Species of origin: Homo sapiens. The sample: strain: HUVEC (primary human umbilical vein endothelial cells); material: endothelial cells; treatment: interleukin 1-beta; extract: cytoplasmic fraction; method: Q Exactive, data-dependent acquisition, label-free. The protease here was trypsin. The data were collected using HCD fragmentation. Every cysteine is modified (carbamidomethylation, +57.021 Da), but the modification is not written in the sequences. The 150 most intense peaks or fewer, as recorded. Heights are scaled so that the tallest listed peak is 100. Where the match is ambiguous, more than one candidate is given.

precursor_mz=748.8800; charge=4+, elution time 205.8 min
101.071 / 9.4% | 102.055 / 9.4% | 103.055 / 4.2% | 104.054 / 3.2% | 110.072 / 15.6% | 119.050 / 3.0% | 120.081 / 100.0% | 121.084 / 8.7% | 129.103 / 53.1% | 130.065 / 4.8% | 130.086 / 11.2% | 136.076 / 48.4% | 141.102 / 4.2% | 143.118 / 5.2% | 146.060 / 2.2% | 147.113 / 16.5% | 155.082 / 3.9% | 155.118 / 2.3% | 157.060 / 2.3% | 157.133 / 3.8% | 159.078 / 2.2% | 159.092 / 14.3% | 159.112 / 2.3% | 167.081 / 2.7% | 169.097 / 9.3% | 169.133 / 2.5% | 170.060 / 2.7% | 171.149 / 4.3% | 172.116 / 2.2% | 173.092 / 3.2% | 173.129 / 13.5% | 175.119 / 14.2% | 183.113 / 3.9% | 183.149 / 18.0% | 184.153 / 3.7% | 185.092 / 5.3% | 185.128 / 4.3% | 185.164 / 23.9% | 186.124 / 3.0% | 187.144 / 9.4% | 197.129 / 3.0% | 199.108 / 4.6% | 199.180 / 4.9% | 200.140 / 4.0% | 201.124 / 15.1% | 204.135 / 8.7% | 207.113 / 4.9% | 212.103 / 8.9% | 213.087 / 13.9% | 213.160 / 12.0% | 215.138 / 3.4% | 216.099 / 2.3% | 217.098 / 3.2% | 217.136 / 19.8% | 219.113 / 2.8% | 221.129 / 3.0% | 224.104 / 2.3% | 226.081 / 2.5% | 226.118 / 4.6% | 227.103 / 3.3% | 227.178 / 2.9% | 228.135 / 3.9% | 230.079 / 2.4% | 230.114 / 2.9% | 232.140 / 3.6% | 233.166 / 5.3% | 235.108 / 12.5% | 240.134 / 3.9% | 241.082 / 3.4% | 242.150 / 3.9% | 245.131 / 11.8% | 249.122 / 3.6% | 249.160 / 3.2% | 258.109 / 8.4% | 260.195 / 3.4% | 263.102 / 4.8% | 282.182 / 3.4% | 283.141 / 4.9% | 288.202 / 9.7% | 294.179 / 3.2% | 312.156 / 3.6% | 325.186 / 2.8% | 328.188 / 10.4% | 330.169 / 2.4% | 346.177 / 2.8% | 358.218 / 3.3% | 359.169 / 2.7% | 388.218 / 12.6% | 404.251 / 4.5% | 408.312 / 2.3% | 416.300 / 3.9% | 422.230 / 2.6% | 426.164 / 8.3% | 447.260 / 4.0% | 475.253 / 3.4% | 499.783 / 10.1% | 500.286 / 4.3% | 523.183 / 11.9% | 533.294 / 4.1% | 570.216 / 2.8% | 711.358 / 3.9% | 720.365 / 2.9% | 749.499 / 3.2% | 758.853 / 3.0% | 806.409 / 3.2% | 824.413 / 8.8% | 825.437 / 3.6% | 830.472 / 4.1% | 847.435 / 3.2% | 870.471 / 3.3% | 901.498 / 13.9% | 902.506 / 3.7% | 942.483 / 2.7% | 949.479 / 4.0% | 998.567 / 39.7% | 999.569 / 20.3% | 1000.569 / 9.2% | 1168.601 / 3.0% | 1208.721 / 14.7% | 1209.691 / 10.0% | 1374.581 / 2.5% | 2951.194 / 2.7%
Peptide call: IVDFYPEDN(deam)NSLQTFPIPAAEVDRLK
Probability: 30%
Could also be: IVDFYPEDNN(deam)SLQTFPIPAAEVDRLK (30%); IVDFYPEDNNSLQ(deam)TFPIPAAEVDRLK (25%); anything else (15%)
Species: Homo sapiens; Precursor neutral mass: 2991.491 Da
Peak identities for the first candidate:
immonium Q: 101.07
immonium E: 102.06
immonium F: 120.08
immonium F iso1: 121.08
y1-H2O: 129.10
y1-NH3: 130.09
immonium Y: 136.08
y1: 147.11
a2: 185.16
y3-NH3++: 200.14
b2: 213.16
internal-PAA: 240.13
y2: 260.20
internal-IPA: 282.18
b3: 328.19
internal-TFP: 346.18
y3: 416.30
internal-DFY: 426.16
a4: 447.26
b4: 475.25
y9++: 499.78
y9++ iso1: 500.29
y7: 830.47
y8: 901.50
y8 iso1: 902.51
y9: 998.57
y9 iso1: 999.57
y9 iso2: 1000.57
y11: 1208.72